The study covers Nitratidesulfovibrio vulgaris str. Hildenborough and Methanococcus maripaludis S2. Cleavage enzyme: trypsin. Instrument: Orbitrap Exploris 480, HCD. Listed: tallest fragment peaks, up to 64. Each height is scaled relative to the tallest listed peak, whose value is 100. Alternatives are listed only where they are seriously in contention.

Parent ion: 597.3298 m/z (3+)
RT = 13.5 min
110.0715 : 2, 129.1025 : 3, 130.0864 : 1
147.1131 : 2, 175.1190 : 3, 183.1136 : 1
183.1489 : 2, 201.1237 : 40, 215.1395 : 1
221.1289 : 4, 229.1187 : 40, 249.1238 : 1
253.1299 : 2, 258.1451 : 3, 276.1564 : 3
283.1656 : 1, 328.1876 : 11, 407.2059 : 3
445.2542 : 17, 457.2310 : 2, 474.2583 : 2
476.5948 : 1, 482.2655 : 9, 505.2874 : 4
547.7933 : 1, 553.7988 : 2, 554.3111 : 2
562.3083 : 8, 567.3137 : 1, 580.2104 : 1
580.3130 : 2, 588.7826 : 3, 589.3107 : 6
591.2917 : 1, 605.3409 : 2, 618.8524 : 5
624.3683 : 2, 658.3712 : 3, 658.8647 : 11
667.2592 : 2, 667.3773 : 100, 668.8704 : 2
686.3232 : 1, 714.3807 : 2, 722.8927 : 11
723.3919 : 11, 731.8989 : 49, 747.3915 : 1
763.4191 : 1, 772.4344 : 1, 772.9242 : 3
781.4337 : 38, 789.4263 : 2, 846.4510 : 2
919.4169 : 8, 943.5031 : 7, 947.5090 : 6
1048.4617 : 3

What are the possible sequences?
DLVEPLNGAKEGHRVR
Probability correct: 99%

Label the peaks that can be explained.
110.0715 [immonium H] | 175.1190 [y1] | 201.1237 [a2] | 229.1187 [b2] | 258.1451 [int. KE] | 328.1876 [b3] | 457.2310 [b4] | 505.2874 [y9^2+] | 553.7988 [y10-NH3^2+] | 562.3083 [y10^2+] | 618.8524 [y11^2+] | 624.3683 [y5] | 658.3712 [y12-H2O^2+] | 658.8647 [y12-NH3^2+] | 722.8927 [y13-H2O^2+] | 723.3919 [y13-NH3^2+] | 731.8989 [y13^2+] | 772.4344 [y14-H2O^2+] | 772.9242 [y14-NH3^2+] | 781.4337 [y14^2+]